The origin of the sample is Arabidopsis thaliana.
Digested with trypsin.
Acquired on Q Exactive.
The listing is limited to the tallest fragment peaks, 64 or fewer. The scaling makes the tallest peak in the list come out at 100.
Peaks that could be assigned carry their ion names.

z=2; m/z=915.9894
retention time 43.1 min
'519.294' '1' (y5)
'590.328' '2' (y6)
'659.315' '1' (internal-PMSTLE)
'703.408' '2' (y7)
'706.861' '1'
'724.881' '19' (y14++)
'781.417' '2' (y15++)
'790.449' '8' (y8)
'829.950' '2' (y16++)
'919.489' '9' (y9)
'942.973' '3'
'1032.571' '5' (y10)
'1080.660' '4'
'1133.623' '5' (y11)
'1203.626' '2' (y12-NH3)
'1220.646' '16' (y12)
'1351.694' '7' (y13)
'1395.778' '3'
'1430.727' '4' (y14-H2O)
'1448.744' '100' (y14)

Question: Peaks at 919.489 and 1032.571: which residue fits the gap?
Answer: The gap is 113.082, which matches leucine or isoleucine (L/I), residue mass 113.084.

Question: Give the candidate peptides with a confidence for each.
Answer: ATPLPMSTLESLASSAVR
Certainty: very strong, 99%

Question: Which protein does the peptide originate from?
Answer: Pyruvate kinase (At5g63680, Q0WN17), residues 371 to 388 (other genes whose proteins hold it: 1).